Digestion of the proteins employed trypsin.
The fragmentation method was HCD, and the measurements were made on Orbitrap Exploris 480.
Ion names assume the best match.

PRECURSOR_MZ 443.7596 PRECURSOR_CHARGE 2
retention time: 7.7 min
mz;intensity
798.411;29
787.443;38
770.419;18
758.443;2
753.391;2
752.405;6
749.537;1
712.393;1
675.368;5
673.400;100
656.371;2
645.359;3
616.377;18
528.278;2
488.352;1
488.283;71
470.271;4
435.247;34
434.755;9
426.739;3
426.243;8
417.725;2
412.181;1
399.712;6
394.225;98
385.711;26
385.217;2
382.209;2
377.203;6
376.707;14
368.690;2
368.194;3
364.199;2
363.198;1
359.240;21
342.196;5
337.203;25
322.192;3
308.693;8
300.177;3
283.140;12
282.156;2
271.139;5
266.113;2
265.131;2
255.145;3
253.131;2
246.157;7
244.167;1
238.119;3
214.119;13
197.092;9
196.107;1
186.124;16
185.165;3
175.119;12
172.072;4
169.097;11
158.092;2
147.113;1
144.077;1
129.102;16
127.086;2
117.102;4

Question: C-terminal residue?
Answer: That is arginine (R).

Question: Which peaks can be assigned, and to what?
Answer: 175.119 is y1, 246.157 is y2, 359.240 is y3, 488.283 is y4, 616.377 is y5, 308.693 is y5++, 673.400 is y6, 337.203 is y6++, 787.443 is y7, 394.225 is y7++, 214.119 is b2, 271.139 is b3, 528.278 is b5, 712.393 is b7, 158.092 is y1-NH3, 470.271 is y4-H2O, 300.177 is y5-NH3++, 656.371 is y6-NH3, 770.419 is y7-NH3, 385.217 is y7-H2O++, 385.711 is y7-NH3++, 196.107 is b2-H2O, 197.092 is b2-NH3, 253.131 is b3-H2O, 382.209 is b4-NH3, 186.124 is a2, 434.755 is parent-H2O++, 435.247 is parent-NH3++, 144.077 is int. NG-CO, 172.072 is int. NG

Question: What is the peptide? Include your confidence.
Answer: VNGKELAR
Assignment confidence: very strong

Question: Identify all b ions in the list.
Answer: b2, b3, b5 and b7.

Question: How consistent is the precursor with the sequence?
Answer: +1.6 ppm, based on a calculated m/z of 443.7589.